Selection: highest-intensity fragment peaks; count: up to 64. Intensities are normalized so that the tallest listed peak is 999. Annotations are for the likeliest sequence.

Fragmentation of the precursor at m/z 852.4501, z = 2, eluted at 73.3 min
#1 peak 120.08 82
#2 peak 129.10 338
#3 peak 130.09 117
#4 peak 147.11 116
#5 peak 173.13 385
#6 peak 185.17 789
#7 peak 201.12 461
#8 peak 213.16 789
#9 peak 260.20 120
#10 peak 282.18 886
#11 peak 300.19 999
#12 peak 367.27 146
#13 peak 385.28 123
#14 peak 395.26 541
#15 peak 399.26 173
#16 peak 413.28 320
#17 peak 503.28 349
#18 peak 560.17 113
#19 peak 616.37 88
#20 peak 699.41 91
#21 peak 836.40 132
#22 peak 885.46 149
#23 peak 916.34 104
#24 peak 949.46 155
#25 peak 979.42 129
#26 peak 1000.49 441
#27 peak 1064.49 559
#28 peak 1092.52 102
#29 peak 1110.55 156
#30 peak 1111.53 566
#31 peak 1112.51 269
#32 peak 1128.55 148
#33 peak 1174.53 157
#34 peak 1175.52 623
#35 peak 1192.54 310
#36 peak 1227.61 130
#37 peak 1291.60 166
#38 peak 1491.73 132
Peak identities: y1-18 (129.10) | y1-17 (130.09) | y1 (147.11) | int(SL-28) (173.13) | a2 (185.17) | int(SL) (201.12) | b2 (213.16) | y2 (260.20) | b3-18 (282.18) | b3 (300.19) | a4 (385.28) | b4-18 (395.26) | int(VSLV) (399.26) | b4 (413.28) | y4 (503.28) | y5 (616.37) | y6-64 (699.41) | y8-64 (885.46) | y8 (949.46) | y9-64 (1000.49) | y9 (1064.49) | y10-64 (1128.55) | y10-18 (1174.53) | y10-17 (1175.52) | y10 (1192.54) | y11 (1291.60) | y13 (1491.73)
Plausible peptides:
- IVSLVQN(+0.98)GEM(+15.99)INELK 99%
Modifications: deamidation on N7 and oxidation on M10
Mass error: +2.6 ppm
Matched intensity: 83%
Cleavages seen: 10 of 14
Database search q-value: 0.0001
Source protein: Transporter substrate-binding domain-containing protein (IGS65_004050, A0AAX1K4K2)
Position in protein: 174-188
Order not shown by the fragments: I1-V2, G8-M10, N12-E13

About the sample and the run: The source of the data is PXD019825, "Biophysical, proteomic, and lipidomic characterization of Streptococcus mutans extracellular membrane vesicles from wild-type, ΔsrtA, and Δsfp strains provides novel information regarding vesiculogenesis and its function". The sample comes from Streptococcus mutans serotype C. The sample: material: cytoplasmic membrane; medium: Terleckyj defined medium; genotype: srtA deletion. Digestion: trypsin. For these measurements the instrument was Q Exactive HF.